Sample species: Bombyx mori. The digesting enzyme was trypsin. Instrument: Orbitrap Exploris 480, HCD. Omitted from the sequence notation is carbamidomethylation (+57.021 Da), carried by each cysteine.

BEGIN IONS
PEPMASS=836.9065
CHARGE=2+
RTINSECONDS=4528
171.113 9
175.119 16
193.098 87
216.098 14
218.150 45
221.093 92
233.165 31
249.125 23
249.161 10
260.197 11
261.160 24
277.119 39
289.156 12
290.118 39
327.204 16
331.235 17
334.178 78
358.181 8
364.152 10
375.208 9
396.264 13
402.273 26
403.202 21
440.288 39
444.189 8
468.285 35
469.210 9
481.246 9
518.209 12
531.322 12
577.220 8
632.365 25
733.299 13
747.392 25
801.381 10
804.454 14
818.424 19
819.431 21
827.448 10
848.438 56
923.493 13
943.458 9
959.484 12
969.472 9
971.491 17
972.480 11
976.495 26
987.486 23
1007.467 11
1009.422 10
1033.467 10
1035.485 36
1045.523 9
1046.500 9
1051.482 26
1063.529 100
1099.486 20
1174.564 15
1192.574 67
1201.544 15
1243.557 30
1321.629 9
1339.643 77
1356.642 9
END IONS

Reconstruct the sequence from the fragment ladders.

Precursor m/z 836.9065, charge 2+, neutral mass 1671.798 Da.

Starting from water plus a proton (19.018), the y series reads from the C-terminus:
y2 218.150: +199.132 = tentatively A + K, order unknown
y3 331.235: +113.085 = L/I
y4 402.273: +71.038 = A
y6 632.365: +230.092 = tentatively E + T, or M + V, order unknown
y7 747.392: +115.027 = D
y8 848.438: +101.046 = T
y9 976.495: +128.057 = Q
y10 1063.529: +87.034 = S
y11 1192.574: +129.045 = E
y12 1339.643: +147.069 = F
Remainder from the last y ion to MH+: 333.16 = tentatively F + W, order unknown

With a proton (1.007) as the starting point, the b ladder from the N-terminus reads:
b2 221.093: +220.086 = tentatively G + Y, order unknown
b3 334.178: +113.085 = L/I
b4 481.246: +147.068 = F

Sequence with mass gaps: <gap 220.086>LFESQTD<gap 230.092>AL<gap 199.132>. Each L may be isoleucine.

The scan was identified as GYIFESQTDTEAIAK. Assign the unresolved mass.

The gap of 220.086 is GY, calculated 220.085.
The gap of 230.092 is TE, calculated 230.090.
The gap of 199.132 is AK, calculated 199.132.
Its calculated mass is 1671.799 Da, and the precursor gives 1671.798.

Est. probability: 99%
Peak annotations:
1063.529 y10
221.093 b2
193.098 a2
334.178 b3
1339.643 y12
1192.574 y11
848.438 y8
218.150 y2
277.119 FE internal
233.165 IF-CO internal
402.273 y4
976.495 y9
632.365 y6
747.392 y7
261.160 IF internal
249.125 FE-CO internal
331.235 y3
1174.564 y11-H2O
216.098 SQ internal
364.152 FES internal
1045.523 y10-H2O
481.246 b4
1321.629 y12-H2O
1046.500 y10-NH3